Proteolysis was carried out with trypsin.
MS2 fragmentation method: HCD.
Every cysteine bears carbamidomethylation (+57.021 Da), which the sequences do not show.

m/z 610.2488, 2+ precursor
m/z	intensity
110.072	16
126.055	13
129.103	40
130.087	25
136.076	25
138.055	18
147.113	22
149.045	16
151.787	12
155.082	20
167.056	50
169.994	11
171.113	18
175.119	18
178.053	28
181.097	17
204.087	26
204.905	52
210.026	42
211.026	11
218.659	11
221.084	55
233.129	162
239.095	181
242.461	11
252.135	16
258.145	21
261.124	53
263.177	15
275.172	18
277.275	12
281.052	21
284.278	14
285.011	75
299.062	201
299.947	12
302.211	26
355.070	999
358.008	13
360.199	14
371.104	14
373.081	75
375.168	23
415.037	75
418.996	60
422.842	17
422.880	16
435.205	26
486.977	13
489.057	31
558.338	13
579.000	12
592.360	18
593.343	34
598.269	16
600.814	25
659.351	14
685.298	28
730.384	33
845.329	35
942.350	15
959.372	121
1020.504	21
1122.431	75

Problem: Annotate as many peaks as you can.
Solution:
- 147.113: y1 +K
- 275.172: y2 +Q
- 435.205: y3 +C
- 598.269: y4 +Y
- 685.298: y5 +S
- 845.329: y6 +C
- 959.372: y7 +N
- 1122.431: y8 +Y
- 261.124: b2 +PY
- 375.168: b3 +N
- 129.103: y1-H2O
- 130.087: y1-NH3
- 258.145: y2-NH3
- 942.350: y7-NH3
- 233.129: a2
- 136.076: immonium Y

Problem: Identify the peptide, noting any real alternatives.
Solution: PYNCSYCQK (99%)